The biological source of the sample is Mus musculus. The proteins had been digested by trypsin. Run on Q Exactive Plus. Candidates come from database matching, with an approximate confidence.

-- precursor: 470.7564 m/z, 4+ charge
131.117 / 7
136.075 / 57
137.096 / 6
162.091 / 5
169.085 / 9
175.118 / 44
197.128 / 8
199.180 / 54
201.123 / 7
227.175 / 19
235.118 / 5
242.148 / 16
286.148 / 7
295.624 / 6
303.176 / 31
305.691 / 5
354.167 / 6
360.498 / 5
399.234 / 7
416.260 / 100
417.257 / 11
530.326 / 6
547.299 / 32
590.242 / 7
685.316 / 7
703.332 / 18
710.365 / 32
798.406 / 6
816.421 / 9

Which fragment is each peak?
175.12 y1
303.18 y2
416.26 y3
547.30 y4
710.37 y5
227.18 b2
816.42 b7
286.15 y2-NH3
399.23 y3-NH3
798.41 b7-H2O
199.18 a2
201.12 internal-SI
235.12 internal-PH
242.15 internal-IQ
703.33 internal-PHMHSI
136.08 Y immonium

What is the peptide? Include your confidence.
LIPHMHSIIQYMLQR - high

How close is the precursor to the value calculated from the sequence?
Theory gives m/z 470.7563; the error is then +0.2 ppm.